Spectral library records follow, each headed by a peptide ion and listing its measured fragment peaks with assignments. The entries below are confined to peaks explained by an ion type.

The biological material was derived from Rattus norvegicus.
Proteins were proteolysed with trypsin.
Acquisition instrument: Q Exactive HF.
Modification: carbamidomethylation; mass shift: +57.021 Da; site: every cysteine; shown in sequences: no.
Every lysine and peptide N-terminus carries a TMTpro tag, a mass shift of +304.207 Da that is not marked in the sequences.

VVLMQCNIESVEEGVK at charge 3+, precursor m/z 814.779
259.093(4) <internal EE>
260.106(9) <internal MQ>
275.081(15) <internal CN>
305.215(10) <whole tag>
376.288(4) <a1+>
388.165(5) <internal CNI>
403.140(5) <internal QCN>
404.283(21) <b1+>
451.320(84) <y1+>
503.352(36) <b2+>
550.389(20) <y2+>
607.410(62) <y3+>
616.436(100) <b3+>
718.443(7) <y4-H2O+>
736.453(33) <y4+>
747.476(94) <b4+>
847.484(10) <y5-H2O+>
847.543(4) <a5+>
865.496(47) <y5+>
875.535(87) <b5+>
964.565(10) <y6+>
1007.570(4) <a6+>
1035.566(35) <b6+>
1051.597(19) <y7+>
1132.582(4) <b7-NH3+>
1149.607(44) <b7+>
1162.632(4) <y8-H2O+>
1180.639(14) <y8+>
1234.700(5) <a8+>
1262.693(61) <b8+>
1374.710(5) <b9-NH3+>
1391.736(8) <b9+>
1460.756(5) <b10-H2O+>
Estimated confidence: very high